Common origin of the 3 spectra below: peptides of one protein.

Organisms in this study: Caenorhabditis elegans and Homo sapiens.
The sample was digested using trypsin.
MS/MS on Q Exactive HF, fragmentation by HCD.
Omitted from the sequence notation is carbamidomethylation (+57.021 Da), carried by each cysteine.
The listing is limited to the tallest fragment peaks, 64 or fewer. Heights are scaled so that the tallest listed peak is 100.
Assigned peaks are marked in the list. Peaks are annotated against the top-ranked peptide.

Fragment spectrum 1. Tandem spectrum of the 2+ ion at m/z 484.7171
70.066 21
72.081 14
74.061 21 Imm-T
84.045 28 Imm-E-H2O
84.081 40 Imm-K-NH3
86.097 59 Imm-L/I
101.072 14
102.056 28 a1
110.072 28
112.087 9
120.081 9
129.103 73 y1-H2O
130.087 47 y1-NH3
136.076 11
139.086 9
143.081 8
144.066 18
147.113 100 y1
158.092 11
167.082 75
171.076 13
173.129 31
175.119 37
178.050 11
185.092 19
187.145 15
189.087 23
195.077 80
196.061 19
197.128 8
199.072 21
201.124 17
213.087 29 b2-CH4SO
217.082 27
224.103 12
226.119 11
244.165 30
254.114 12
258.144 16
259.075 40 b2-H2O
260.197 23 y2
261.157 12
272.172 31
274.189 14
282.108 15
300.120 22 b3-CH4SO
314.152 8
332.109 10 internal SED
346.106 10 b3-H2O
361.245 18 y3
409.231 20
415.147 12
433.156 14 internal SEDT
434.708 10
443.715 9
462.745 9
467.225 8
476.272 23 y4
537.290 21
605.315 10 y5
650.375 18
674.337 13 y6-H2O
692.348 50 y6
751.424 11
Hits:
1) EM[+15.9949]SEDTLK 99%

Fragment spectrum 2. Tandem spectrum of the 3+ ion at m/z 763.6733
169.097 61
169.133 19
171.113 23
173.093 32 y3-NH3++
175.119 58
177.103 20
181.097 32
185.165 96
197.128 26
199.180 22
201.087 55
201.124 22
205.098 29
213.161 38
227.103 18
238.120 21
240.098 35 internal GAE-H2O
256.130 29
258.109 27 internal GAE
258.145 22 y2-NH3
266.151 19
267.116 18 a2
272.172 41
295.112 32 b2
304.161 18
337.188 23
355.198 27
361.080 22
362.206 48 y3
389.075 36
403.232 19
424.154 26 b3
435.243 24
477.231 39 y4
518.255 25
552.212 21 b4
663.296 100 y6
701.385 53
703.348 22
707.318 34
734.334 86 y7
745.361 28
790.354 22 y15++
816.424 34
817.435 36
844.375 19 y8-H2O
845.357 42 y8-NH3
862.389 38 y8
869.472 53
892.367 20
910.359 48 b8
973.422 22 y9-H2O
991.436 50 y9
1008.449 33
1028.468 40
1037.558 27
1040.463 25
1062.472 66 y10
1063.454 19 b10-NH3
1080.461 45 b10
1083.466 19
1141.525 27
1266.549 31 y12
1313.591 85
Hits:
1) M[+15.9949]FEQTGAELGFAEQAGEDSQK 99%

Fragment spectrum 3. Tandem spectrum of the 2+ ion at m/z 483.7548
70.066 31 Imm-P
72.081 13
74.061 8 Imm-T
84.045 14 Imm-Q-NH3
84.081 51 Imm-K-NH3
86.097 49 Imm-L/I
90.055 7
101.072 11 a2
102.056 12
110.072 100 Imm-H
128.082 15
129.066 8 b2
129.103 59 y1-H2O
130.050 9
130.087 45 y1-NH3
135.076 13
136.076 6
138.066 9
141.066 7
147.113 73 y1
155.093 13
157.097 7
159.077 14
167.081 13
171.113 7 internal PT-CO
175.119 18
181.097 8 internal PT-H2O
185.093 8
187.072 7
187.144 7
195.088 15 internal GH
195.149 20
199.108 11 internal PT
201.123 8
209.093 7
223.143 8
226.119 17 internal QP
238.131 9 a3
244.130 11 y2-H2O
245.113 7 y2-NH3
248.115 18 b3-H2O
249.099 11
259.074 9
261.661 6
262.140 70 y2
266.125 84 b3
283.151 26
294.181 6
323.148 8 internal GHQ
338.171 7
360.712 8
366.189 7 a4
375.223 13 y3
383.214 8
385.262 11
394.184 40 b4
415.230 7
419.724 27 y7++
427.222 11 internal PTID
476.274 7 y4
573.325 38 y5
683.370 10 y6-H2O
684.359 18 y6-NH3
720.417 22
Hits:
1) AGHQPTIDK 99%

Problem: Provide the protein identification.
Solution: Puromycin-sensitive aminopeptidase (pam-1, Q4TT88, Caenorhabditis elegans).

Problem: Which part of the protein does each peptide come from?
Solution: EMSEDTLK (692-699), MFEQTGAELGFAEQAGEDSQK (708-728), AGHQPTIDK (742-750).

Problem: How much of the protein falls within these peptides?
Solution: 38/948 residues (4%).